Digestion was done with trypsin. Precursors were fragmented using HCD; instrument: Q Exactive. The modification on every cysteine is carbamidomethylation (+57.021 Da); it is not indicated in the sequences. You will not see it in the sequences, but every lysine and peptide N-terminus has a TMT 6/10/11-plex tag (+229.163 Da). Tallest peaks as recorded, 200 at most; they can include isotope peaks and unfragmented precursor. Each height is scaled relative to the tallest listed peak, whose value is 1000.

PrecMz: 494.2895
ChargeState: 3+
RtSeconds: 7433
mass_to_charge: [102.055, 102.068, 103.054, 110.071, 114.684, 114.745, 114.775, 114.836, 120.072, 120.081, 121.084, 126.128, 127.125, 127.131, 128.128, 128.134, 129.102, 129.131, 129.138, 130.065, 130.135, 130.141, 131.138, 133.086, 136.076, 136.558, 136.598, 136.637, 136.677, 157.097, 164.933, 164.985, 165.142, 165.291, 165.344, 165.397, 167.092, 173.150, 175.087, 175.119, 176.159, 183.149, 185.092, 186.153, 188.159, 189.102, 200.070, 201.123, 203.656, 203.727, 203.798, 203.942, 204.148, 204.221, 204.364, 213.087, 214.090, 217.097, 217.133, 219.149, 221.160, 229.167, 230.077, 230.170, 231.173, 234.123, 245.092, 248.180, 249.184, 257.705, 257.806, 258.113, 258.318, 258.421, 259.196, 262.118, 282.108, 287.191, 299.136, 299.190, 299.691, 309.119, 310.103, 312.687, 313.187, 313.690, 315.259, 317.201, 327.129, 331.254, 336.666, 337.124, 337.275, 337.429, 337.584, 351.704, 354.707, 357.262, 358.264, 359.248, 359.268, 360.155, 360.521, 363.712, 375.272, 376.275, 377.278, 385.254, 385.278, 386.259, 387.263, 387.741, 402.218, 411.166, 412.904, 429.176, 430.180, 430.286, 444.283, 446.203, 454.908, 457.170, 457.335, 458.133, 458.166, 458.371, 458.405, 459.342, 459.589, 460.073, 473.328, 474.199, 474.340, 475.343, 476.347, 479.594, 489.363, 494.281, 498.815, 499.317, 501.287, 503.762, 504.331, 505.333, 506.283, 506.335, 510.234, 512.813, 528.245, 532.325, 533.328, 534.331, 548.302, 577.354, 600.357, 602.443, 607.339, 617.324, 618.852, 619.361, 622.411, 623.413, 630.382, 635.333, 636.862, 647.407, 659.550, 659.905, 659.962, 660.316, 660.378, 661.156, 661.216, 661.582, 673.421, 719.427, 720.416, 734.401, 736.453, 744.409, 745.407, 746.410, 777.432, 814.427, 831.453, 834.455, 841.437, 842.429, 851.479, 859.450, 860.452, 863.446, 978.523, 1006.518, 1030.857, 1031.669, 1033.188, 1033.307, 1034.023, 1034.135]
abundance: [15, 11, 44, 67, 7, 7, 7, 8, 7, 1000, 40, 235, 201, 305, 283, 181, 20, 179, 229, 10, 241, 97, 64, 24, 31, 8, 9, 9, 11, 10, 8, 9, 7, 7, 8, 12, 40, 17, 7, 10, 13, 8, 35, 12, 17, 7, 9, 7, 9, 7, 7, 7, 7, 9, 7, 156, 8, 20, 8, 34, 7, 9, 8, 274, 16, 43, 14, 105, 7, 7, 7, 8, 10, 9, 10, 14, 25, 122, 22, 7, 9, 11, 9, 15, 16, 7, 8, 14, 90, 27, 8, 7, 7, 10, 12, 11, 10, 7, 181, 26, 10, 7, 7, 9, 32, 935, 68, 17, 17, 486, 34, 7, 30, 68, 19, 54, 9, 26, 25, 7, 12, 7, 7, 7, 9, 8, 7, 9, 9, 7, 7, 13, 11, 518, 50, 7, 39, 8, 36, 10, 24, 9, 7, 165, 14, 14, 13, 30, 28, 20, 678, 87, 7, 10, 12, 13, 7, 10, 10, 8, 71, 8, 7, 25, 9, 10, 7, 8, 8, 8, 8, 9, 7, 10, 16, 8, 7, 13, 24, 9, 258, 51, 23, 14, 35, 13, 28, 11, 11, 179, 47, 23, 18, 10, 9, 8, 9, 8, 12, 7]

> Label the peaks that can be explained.
y1: 376.275
y2: 475.343
y3: 622.411
y4: 736.453
y5: 851.479
y7(2+): 548.302
b1: 287.191
b2: 386.259
b3: 533.328
b4: 630.382
b5: 745.407
b6: 859.450
b7: 1006.518
y1-NH3: 359.248
y2-H2O: 457.335
y4-NH3: 719.427
y5-NH3: 834.455
b6-H2O: 841.437
b6-NH3: 842.429
a1: 259.196
a2: 358.264
a3: 505.333
a6: 831.453
a7: 978.523
int(PD-CO): 185.092
int(PD): 213.087
int(DN): 230.077
int(NF-CO): 234.123
int(NF): 262.118
int(PDN): 327.129
int(FPD): 360.155
int(FPDN): 474.199
Imm-F: 120.081
tag ion: 230.170
reporter ion: 126.128
reporter ion: 127.125
reporter ion: 127.131
reporter ion: 128.128
reporter ion: 128.134
reporter ion: 129.131
reporter ion: 129.138
reporter ion: 130.135
reporter ion: 130.141
reporter ion: 131.138
Imm-F+i: 121.084
int(PD)+i: 214.090
tag ion+i: 231.173
a2+i: 359.268
y1+i: 377.278
b2+i: 387.263
y2+i: 476.347
a3+i: 506.335
b3+i: 534.331
y3+i: 623.413
b5+i: 746.410
b6+i: 860.452

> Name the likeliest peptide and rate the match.
GVFPDNFVK
Estimated confidence: 99%
Runners-up: n/a

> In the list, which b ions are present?
b1, b2, b3, b4, b5, b6 and b7.

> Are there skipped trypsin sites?
No site was missed.